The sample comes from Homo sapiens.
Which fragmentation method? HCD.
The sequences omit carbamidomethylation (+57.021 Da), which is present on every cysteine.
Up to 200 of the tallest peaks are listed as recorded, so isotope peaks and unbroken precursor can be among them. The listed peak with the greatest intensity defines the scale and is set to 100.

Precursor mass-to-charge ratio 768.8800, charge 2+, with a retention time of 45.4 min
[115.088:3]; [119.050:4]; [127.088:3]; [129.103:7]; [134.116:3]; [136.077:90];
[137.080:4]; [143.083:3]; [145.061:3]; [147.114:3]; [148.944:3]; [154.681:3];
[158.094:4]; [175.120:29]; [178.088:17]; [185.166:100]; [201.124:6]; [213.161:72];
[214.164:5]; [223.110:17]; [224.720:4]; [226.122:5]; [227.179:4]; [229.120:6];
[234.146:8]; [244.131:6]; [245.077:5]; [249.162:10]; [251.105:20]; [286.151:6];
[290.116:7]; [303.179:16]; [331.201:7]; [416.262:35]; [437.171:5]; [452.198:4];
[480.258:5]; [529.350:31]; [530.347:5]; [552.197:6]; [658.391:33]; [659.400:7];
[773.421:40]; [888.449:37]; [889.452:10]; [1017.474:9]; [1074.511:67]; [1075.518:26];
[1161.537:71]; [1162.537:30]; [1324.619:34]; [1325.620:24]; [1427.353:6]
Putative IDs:
1. VLYSGEDDELLQR, probability 90%
Mods: none
Theoretical neutral mass: 1535.7468 Da
Bonds covered: 11 of 12
Organism: Homo sapiens
Stretches of unproven order: V1-L2
Labelled peaks: Y immonium at 136.077, Y immonium isotope at 137.080, int(SG) at 145.061, y1-NH3 at 158.094, y1 at 175.120, a2 at 185.166, b2 at 213.161, b2 isotope at 214.164, int(YS-CO) at 223.110, int(LL) at 227.179, int(ED) at 245.077, int(YS) at 251.105, y2-NH3 at 286.151, y2 at 303.179, y3 at 416.262, int(YSGE) at 437.171, y4 at 529.350, y5 at 658.391, y5 isotope at 659.400, y6 at 773.421, y7 at 888.449, y7 isotope at 889.452, y8 at 1017.474, y9 at 1074.511, y9 isotope at 1075.518, y10 at 1161.537, y10 isotope at 1162.537, y11 at 1324.619, y11 isotope at 1325.620